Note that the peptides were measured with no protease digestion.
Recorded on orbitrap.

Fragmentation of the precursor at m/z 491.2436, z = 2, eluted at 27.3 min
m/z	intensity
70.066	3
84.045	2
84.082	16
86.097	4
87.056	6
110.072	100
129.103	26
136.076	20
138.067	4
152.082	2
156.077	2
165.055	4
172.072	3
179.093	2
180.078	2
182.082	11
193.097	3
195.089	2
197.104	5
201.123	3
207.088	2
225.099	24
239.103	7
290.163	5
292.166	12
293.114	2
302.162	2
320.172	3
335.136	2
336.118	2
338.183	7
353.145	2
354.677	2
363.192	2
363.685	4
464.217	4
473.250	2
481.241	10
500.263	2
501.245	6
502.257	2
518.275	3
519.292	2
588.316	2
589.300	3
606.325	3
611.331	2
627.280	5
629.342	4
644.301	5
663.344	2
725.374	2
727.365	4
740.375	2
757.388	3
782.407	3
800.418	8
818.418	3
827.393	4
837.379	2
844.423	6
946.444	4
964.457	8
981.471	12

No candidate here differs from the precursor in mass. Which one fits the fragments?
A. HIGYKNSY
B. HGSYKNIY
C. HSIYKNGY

The answer is HSIYKNGY, option C. Matched fragment ions of the b and y series: 3 for A, 4 for B and 11 for C.

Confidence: 99%
Labelled peaks:
ion	m/z
Imm-H	110.072
b(2)	225.099
Imm-Y	136.076
Imm-K-NH3	84.082
internal YK	292.166
y(1)	182.082
y(4)	481.241
b(3)	338.183
y(2)	239.103
y(7)	844.423
Imm-N	87.056
b(4)	501.245
y(5)	644.301
y(5)-NH3	627.280
a(2)	197.104
y(4)-NH3	464.217
y(7)-NH3	827.393
Imm-L/I	86.097
b(6)-NH3++	363.685
b(5)	629.342
y(6)	757.388
internal NG	172.072
b(3)-H2O	320.172
internal SI	201.123
b(2)-H2O	207.088
y(3)	353.145
internal IYKN	519.292
a(4)	473.250
b(5)-H2O	611.331
y(3)-NH3	336.118
y(3)-H2O	335.136
b(6)-H2O++	363.192
b(6)-H2O	725.374